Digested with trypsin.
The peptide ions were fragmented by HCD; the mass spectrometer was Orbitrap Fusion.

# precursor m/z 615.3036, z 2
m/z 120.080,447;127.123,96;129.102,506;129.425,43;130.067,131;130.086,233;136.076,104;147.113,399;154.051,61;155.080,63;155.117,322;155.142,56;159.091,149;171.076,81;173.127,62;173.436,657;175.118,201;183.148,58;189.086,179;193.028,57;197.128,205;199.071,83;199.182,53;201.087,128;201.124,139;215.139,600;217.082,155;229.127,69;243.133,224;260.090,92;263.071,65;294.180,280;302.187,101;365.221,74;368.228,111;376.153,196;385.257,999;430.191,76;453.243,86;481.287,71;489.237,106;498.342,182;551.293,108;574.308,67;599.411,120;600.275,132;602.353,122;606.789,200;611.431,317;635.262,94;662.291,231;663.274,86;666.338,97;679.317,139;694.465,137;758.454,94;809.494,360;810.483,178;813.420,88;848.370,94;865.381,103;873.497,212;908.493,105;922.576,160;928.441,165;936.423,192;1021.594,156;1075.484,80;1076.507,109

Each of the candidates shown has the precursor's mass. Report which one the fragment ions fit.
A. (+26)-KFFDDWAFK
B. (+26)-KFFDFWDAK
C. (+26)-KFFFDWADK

Option A. Matched ions (b and y): 10 for A, 4 for B and 4 for C.

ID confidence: 90%
Fragment assignments: y1 147.113; y2 294.180; y3 365.221; y4 551.293; y8 1075.484; b1 155.117; b2 302.187; b5 679.317; b6 865.381; b7 936.423; y1-H2O 129.102; y1-NH3 130.086; b5-NH3 662.291; b6-NH3 848.370; a1 127.123; parent-NH3++ 606.789; immonium F 120.080; immonium W 159.091